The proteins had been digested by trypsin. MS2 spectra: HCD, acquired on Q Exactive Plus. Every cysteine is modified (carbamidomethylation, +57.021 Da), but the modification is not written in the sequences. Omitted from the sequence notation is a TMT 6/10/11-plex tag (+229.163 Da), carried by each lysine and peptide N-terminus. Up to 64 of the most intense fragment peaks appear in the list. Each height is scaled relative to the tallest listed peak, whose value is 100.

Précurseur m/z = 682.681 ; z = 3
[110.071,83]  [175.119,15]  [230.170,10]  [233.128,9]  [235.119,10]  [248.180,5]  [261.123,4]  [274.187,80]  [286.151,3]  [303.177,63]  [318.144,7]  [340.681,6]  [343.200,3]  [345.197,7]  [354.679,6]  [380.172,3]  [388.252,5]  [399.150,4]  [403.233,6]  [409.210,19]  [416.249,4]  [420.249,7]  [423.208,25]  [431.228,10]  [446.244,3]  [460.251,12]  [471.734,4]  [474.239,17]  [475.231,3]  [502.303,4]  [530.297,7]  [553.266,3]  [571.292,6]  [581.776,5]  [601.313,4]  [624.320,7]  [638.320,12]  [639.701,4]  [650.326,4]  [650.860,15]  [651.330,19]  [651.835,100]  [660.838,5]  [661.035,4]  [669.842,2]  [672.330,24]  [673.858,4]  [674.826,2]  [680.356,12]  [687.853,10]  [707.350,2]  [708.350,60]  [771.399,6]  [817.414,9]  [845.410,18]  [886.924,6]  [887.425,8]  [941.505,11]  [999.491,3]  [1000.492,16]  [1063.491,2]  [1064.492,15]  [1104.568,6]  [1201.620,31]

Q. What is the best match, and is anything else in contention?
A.
- DEPHHPYGLVPDADVR - 99%

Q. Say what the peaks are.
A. imm. H 110.071, y1 175.119, whole tag 230.170, int PY-CO 233.128, int PH 235.119, int PY 261.123, y2 274.187, int PYG 318.144, b1 345.197, b4 2+ 354.679, int PDAD 399.150, b5 2+ 423.208, int PYGL 431.228, a2 446.244, y4 460.251, b6 2+ 471.734, b2 474.239, int PYGLV 530.297, b7 2+ 553.266, b3 571.292, b8 2+ 581.776, y11 2+ 601.313, b9 2+ 638.320, y12-H2O 2+ 660.838, y12 2+ 669.842, y6 672.330, a4 680.356, b10 2+ 687.853, b4 708.350, y7 771.399, a5 817.414, b5 845.410, b14 2+ 886.924, b14 2+ isotope 887.425, y9 941.505, y10 1104.568, y11 1201.620

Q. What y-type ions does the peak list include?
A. y1, y2, y4, y6, y7, y9, y10, y11 and y12.

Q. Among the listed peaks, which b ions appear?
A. b1, b2, b3, b4, b5, b6, b7, b8, b9, b10 and b14.